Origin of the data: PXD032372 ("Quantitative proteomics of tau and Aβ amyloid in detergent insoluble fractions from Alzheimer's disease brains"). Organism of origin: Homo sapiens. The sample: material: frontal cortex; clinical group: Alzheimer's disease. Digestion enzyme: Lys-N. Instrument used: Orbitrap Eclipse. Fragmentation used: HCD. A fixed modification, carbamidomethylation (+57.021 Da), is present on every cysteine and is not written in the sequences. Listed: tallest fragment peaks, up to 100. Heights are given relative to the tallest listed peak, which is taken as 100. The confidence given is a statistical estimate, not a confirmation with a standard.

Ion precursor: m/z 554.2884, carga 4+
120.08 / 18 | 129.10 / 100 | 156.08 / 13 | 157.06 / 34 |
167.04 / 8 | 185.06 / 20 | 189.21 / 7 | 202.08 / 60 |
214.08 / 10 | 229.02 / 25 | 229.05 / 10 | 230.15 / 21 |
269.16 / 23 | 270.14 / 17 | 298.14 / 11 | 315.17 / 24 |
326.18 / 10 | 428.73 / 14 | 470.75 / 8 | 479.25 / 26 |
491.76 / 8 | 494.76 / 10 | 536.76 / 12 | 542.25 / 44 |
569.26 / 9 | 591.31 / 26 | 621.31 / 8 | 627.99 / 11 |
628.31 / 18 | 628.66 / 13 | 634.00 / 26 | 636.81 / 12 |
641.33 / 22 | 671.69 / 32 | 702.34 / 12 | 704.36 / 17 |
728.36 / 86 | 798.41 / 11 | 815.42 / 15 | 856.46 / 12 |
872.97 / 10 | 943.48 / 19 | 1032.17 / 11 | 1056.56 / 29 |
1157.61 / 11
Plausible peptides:
1. SNLQIRETSLDTKSVSEGHL, 0.99
Mods: none
Formula: C92H156N28O35
Monoisotopic mass: 2213.1288 Da
Precursor error: -1.9 ppm
Matched intensity: 52%
Bonds covered: 11 of 19
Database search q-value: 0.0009
Protein: Glial fibrillary acidic protein (GFAP, P14136)
Termini: one end was not made by the enzyme
Stretches of unproven order: S1-N2, I5-L10, S16-E17, H19-L20
Peaks accounted for:
185.06 → b2-NH3
202.08 → b2
230.15 → internal TK
269.16 → y2
298.14 → b3-NH3
315.17 → b3
326.18 → y3
428.73 → y8++
479.25 → y9++
536.76 → y10++
542.25 → y5
591.31 → y16+++
628.31 → y12-NH3++
634.00 → y17+++
641.33 → y6
671.69 → y18+++
728.36 → y7
856.46 → y8